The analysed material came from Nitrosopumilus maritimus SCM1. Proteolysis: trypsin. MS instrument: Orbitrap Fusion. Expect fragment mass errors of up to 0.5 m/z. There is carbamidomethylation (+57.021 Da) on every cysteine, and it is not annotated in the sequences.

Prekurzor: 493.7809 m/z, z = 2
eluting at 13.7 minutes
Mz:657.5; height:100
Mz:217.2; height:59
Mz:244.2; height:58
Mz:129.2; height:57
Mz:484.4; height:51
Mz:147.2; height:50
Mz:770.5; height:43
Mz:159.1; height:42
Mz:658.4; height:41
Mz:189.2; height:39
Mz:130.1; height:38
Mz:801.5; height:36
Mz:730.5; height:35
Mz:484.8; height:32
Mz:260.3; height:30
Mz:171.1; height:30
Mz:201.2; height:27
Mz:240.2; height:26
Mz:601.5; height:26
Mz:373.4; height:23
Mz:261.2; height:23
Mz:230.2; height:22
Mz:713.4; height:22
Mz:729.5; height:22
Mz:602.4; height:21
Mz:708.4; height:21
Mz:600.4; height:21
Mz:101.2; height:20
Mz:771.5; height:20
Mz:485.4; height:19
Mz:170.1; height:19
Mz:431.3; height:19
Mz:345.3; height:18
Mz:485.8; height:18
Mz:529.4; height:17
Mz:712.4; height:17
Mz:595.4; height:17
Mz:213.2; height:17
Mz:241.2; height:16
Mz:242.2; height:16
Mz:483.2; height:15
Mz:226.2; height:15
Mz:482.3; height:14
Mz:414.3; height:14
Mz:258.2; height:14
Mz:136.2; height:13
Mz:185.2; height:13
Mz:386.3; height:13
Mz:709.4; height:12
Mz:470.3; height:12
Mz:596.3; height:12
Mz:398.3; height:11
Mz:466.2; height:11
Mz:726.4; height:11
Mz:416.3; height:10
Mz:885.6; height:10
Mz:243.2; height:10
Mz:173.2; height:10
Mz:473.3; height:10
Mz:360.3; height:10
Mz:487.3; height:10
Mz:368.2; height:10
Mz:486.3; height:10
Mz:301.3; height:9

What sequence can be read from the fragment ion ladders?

Given a precursor m/z of 493.7809 and a charge of 2+, the neutral mass equals 985.547 Da.

y ladder (C-terminus first), start = water + proton (19.018):
y1 147.2: +128.2 = K/Q
y2 244.2: +97.0 = P
y3 345.3: +101.1 = T
y4 416.3: +71.0 = A
y5 529.4: +113.1 = L/I
y6 600.4: +71.0 = A
y7 657.5: +57.1 = G
y8 770.5: +113.0 = L/I
y9 885.6: +115.1 = D
Step from the last y ion to MH+: 101.0 = T

The peptide comes out as TDIGAIATPK, calculated mass 985.544 Da. Caveat: nothing in these steps tells L from I or K from Q.

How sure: very high
Ion assignments: y7 at 657.5; b2 at 217.2; y2 at 244.2; y1-H2O at 129.2; p-H2O(2+) at 484.4; y1 at 147.2; y8 at 770.5; y7 M+1 at 658.4; a2 at 189.2; y6 at 600.4; y8 M+1 at 771.5; y3 at 345.3; y5 at 529.4; y2-H2O at 226.2; y4-H2O at 398.3; y4 at 416.3; y9 at 885.6